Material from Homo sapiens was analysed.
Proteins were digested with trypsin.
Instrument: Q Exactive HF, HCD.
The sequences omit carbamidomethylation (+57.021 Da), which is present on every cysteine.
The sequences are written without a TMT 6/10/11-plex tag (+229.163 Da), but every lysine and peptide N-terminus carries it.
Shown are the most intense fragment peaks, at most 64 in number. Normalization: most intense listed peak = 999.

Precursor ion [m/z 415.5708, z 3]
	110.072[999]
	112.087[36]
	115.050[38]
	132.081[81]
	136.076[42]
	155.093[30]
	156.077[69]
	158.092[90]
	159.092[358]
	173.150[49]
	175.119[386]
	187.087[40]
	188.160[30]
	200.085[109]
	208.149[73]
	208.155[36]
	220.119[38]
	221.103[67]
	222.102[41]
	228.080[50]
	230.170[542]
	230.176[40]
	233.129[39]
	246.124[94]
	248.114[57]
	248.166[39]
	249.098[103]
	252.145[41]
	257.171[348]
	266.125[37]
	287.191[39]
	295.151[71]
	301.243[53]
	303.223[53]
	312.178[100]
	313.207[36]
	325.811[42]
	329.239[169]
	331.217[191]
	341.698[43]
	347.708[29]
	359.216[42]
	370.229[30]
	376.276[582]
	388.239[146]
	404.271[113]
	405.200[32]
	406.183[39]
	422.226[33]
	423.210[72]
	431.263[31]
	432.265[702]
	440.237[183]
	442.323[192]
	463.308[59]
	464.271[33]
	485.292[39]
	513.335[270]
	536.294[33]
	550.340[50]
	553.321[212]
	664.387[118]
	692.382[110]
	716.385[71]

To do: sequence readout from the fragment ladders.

Precursor neutral mass is 1243.691 Da (m/z 415.5708, charge state 3+).

y series, reading in from the C-terminus, initial value water plus a proton (19.018):
y1 175.119: +156.101 = R
y2 312.178: +137.059 = H
y3 440.237: +128.059 = Q
y4 553.321: +113.084 = L/I
y5 716.385: +163.064 = Y
Last y ion to whole peptide (MH+): 528.31 = a gap consistent with L/I + W, after taking off the terminal +229.16

b ions in order from the N-terminus, measured from a proton (1.007):
b1 331.217: +330.210 = T with the terminal +229.16
b2 432.265: +101.048 = T
b4 692.382: +260.117 = a gap consistent with L/I + M(+15.99), or P + Y

From b 432.265, y 716.385 and the neutral mass: 97.06 = P

Peptide matched to the spectrum: TTPYLQHR, computed mass 1243.688 Da. The ladders do not distinguish L from I.

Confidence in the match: 0.99
Labelled peaks:
| m/z | ion |
|---|---|
| 175.119 | y1 +R |
| 312.178 | y2 +H |
| 440.237 | y3 +Q |
| 553.321 | y4 +L |
| 716.385 | y5 +Y |
| 331.217 | b1 +T |
| 432.265 | b2 +T |
| 692.382 | b4 +PY |
| 158.092 | y1-NH3 |
| 295.151 | y2-NH3 |
| 422.226 | y3-H2O |
| 423.210 | y3-NH3 |
| 536.294 | y4-NH3 |
| 303.223 | a1 |
| 404.271 | a2 |
| 664.387 | a4 |
| 266.125 | internal QH |
| 110.072 | imm H |
| 112.087 | imm R-NH3 |
| 136.076 | imm Y |
| 230.170 | tag ion |